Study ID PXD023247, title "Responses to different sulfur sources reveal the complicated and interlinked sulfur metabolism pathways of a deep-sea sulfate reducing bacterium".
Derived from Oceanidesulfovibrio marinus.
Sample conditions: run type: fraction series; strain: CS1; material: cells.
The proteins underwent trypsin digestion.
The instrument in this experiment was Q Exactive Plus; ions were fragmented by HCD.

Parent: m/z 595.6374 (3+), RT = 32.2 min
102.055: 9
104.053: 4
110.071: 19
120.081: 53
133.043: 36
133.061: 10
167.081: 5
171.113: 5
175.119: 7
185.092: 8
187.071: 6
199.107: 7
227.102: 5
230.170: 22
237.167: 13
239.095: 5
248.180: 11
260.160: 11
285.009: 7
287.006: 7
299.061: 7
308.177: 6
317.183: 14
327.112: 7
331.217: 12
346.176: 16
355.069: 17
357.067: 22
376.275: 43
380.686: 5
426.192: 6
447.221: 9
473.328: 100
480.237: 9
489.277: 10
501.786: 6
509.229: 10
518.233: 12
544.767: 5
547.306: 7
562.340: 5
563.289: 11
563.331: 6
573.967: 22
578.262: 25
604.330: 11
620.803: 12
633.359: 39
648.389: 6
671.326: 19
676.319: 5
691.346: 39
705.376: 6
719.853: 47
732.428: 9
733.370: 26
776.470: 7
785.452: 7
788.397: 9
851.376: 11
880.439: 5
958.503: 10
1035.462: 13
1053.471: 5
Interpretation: [TMT6plex]-GC[Carbamidomethyl]MLC[Carbamidomethyl]TTVC[Carbamidomethyl]PK[TMT6plex] (prob. 0.99)
Calculated mass: 1783.8859 Da
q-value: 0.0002
Protein match: (Fe-S)-binding protein (DQK91_04180, A0A6P1ZJV7)
Matched peaks:
mz,ion
376.28,y1
473.33,y2
237.17,y2(2+)
633.36,y3
317.18,y3(2+)
732.43,y4
447.22,b2
578.26,b3
691.35,b4
851.38,b5
1053.47,b7
1035.46,b7-H2O
104.05,Imm-M
133.04,Imm-C(cam)
230.17,tag ion